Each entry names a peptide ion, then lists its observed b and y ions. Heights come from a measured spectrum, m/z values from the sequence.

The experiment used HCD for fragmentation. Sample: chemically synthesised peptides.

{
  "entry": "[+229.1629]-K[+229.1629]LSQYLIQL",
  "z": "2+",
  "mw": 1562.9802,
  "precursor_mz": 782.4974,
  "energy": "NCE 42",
  "mz": [132.102, 260.160, 458.305, 539.837, 587.428, 596.379, 652.921, 700.512, 787.544, 915.603, 1078.666, 1191.750],
  "intensity": [0.04, 0.03, 1.00, 0.93, 0.11, 0.30, 0.03, 0.05, 0.06, 0.16, 0.12, 0.05],
  "ann": ["y_1", "y_2", "b_4(2+)", "b_5(2+)", "b_1", "b_6(2+)", "b_7(2+)", "b_2", "b_3", "b_4", "b_5", "b_6"]
}

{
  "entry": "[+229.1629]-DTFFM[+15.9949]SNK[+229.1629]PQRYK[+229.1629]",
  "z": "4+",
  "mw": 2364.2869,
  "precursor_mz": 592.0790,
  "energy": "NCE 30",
  "mz": [345.197, 376.276, 426.608, 446.245, 460.779, 464.622, 493.633, 539.339, 542.645, 593.313, 609.659, 674.373, 696.430, 723.379, 739.946, 740.382],
  "intensity": [0.19, 0.25, 0.06, 0.15, 0.23, 0.20, 0.15, 0.19, 0.03, 1.00, 0.08, 0.10, 0.04, 0.15, 0.12, 0.16],
  "ann": ["b_1", "y_1", "y_6(3+)", "b_2", "y_5(2+)", "y_7(3+)", "y_8(3+)", "y_2", "y_9(3+)", "b_3", "b_11(3+)", "y_12(3+)", "y_7(2+)", "b_8(2+)", "y_8(2+)", "b_4"]
}

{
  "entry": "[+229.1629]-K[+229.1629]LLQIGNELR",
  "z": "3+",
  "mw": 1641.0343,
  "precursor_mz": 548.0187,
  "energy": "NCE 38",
  "mz": [175.119, 288.203, 294.218, 350.760, 407.302, 417.246, 471.331, 527.873, 556.384, 587.428, 588.310, 613.405, 677.927, 700.512, 701.394, 734.469, 813.596, 829.453, 942.537, 1055.621],
  "intensity": [1.00, 0.78, 0.26, 0.28, 0.36, 0.04, 0.67, 0.17, 0.25, 0.08, 0.20, 0.40, 0.47, 0.04, 0.16, 0.12, 0.06, 0.15, 0.14, 0.08],
  "ann": ["y_1", "y_2", "b_1(2+)", "b_2(2+)", "b_3(2+)", "y_3", "b_4(2+)", "b_5(2+)", "b_6(2+)", "b_1", "y_5", "b_7(2+)", "b_8(2+)", "b_2", "y_6", "b_9(2+)", "b_3", "y_7", "y_8", "y_9"]
}

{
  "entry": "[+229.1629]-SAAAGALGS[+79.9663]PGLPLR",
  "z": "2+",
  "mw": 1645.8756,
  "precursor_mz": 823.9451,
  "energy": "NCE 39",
  "mz": [175.119, 288.203, 317.202, 385.256, 388.239, 459.276, 498.340, 530.314, 587.335, 652.414, 658.372, 771.456, 828.478],
  "intensity": [0.65, 0.04, 0.37, 0.50, 0.41, 0.46, 0.05, 0.30, 0.35, 1.00, 0.51, 0.33, 0.08],
  "ann": ["y_1", "y_2", "b_1", "y_3", "b_2", "b_3", "y_4", "b_4", "b_5", "y_6", "b_6", "b_7", "b_8"]
}

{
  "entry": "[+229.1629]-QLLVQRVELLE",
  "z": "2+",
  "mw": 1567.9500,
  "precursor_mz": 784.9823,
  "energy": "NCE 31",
  "mz": [148.060, 261.145, 358.229, 374.229, 471.313, 484.316, 503.271, 533.850, 584.397, 598.372, 654.914, 683.465, 711.456, 758.441, 811.524, 886.499, 985.568, 1098.652, 1195.736, 1211.736],
  "intensity": [0.04, 0.14, 0.45, 0.03, 0.26, 0.17, 0.01, 0.07, 0.24, 0.58, 0.66, 0.16, 1.00, 0.04, 0.05, 0.05, 0.07, 0.08, 0.02, 0.07],
  "ann": ["y_1", "y_2", "b_1", "y_3", "b_2", "b_6(2+)", "y_4", "b_7(2+)", "b_3", "b_8(2+)", "b_9(2+)", "b_4", "b_10(2+)", "y_6", "b_5", "y_7", "y_8", "y_9", "b_8", "y_10"]
}

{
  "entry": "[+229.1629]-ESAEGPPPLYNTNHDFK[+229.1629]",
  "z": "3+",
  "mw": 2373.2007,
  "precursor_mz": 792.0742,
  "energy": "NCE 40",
  "mz": [359.213, 376.276, 388.219, 446.245, 517.282, 523.344, 638.371, 646.325, 703.346, 775.430, 800.399, 889.473, 897.452, 990.521, 1104.564, 1107.588, 1267.627, 1477.764, 1574.816],
  "intensity": [0.09, 0.16, 0.03, 0.14, 0.22, 0.31, 0.18, 0.22, 1.00, 0.06, 0.12, 0.04, 0.03, 0.02, 0.03, 0.03, 0.02, 0.02, 0.01],
  "ann": ["b_1", "y_1", "y_4(2+)", "b_2", "b_3", "y_2", "y_3", "b_4", "b_5", "y_4", "b_6", "y_5", "b_7", "y_6", "y_7", "b_9", "y_8", "y_10", "y_11"]
}

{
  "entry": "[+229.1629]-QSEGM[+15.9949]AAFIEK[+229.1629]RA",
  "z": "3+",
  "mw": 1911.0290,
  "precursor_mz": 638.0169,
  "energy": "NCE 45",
  "mz": [120.081, 246.156, 302.211, 358.229, 445.261, 496.808, 532.327, 567.845, 574.303, 603.414, 631.325, 732.457, 778.360, 845.541, 992.609, 1063.646, 1134.683],
  "intensity": [1.00, 0.15, 0.76, 0.81, 0.39, 0.17, 0.29, 0.36, 0.35, 0.22, 0.79, 0.13, 0.10, 0.12, 0.20, 0.14, 0.06],
  "ann": ["F immonium", "y_2", "y_3(2+)", "b_1", "b_2", "y_6(2+)", "y_7(2+)", "y_8(2+)", "b_3", "y_3", "b_4", "y_4", "b_5", "y_5", "y_6", "y_7", "y_8"]
}

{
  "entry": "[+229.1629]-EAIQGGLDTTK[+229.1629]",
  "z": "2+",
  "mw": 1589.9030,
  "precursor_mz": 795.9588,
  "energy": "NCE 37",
  "mz": [359.213, 376.276, 430.250, 477.323, 543.334, 578.371, 671.393, 693.398, 728.414, 785.435, 806.482, 863.504, 898.520, 920.525, 1013.547, 1048.584, 1114.594, 1161.668, 1215.642, 1232.705],
  "intensity": [0.67, 0.36, 1.00, 0.24, 0.58, 0.71, 0.40, 0.22, 0.13, 0.20, 0.07, 0.14, 0.10, 0.44, 0.40, 0.22, 0.07, 0.12, 0.05, 0.13],
  "ann": ["b_1", "y_1", "b_2", "y_2", "b_3", "y_3", "b_4", "y_4", "b_5", "b_6", "y_5", "y_6", "b_7", "y_7", "b_8", "y_8", "b_9", "y_9", "b_10", "y_10"]
}

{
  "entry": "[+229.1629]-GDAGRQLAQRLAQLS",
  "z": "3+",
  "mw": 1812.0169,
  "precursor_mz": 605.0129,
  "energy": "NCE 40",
  "mz": [106.050, 219.134, 287.192, 343.693, 402.219, 407.722, 464.264, 473.256, 499.783, 530.277, 563.812, 686.378, 687.415, 698.405, 706.410, 733.923, 797.952, 815.473, 886.510, 999.595, 1127.653],
  "intensity": [0.10, 0.13, 0.07, 0.47, 1.00, 0.10, 0.20, 0.20, 0.37, 0.23, 0.17, 0.07, 0.07, 0.07, 0.77, 0.17, 0.07, 0.07, 0.17, 0.10, 0.10],
  "ann": ["y_1", "y_2", "b_1", "b_5(2+)", "b_2", "b_6(2+)", "b_7(2+)", "b_3", "b_8(2+)", "b_4", "b_9(2+)", "b_5", "y_6", "b_11(2+)", "y_13(2+)", "b_12(2+)", "b_13(2+)", "y_7", "y_8", "y_9", "y_10"]
}

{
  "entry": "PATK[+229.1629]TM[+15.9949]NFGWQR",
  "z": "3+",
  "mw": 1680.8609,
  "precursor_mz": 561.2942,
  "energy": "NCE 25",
  "mz": [169.097, 175.119, 270.145, 303.178, 314.205, 364.729, 438.247, 489.257, 495.268, 546.278, 568.802, 597.313, 627.403, 690.353, 693.347, 706.869, 757.393, 792.911, 807.390, 954.425, 1055.473],
  "intensity": [0.29, 0.39, 0.14, 0.07, 0.43, 0.18, 0.32, 0.11, 0.18, 1.00, 0.14, 0.07, 0.11, 0.07, 0.32, 0.29, 0.86, 0.36, 0.68, 0.14, 0.21],
  "ann": ["b_2", "y_1", "b_3", "y_2", "b_4(2+)", "b_5(2+)", "b_6(2+)", "y_3", "b_7(2+)", "y_4", "b_8(2+)", "b_9(2+)", "b_4", "b_10(2+)", "y_5", "y_9(2+)", "y_10(2+)", "y_11(2+)", "y_6", "y_7", "y_8"]
}